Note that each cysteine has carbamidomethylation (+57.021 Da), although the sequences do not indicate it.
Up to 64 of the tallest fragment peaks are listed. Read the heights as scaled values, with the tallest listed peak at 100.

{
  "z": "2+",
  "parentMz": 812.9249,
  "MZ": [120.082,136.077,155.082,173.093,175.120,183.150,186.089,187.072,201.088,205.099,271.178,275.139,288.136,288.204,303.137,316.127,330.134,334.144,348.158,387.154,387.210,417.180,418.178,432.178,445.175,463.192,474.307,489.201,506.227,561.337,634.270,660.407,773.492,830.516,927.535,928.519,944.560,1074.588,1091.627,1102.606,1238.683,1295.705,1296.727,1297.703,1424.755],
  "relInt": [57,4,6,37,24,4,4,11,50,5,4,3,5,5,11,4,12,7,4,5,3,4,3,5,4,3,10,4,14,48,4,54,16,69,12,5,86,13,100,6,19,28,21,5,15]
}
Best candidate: AEEGFFNGLVSSVIR
Assignment confidence: confident, 99%
Runners-up: none
Chemical formula: C73H113N19O23; Calculated monoisotopic mass: 1623.8257 Da; Explained intensity: 84%; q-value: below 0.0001; Residues the ladder does not order: A1-E2, S12-V13
Labelled peaks: imm F = 120.082; a2 = 173.093; y1 = 175.120; int EG = 187.072; b2 = 201.088; int GF = 205.099; y2-NH3 = 271.178; y2 = 288.204; b3 = 330.134; int EGF = 334.144; b4 = 387.154; y4 = 474.307; y5 = 561.337; y6 = 660.407; y7 = 773.492; y8 = 830.516; y9-NH3 = 927.535; y9 = 944.560; y10-NH3 = 1074.588; y10 = 1091.627; y11 = 1238.683; y12 = 1295.705; y13 = 1424.755

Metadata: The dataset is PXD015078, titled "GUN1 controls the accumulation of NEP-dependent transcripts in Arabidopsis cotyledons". Sample from Arabidopsis thaliana. Soluble protein extracts from 6-day-old seedlings grown on plates with or without the plastid translation inhibitor lincomycin were analysed by DDA proteomics to find chloroplast transit peptide fragments. Wild type and gun1 mutants were compared; the runs here are wild type (Col-0) only. Recorded for this sample: strain: Col-0; genotype: wild type; material: seedlings (cotyledons); treatment: lincomycin; time: 6 days after sowing; extract: soluble protein fraction. The protease here was trypsin. What were the spectra measured on? Q Exactive.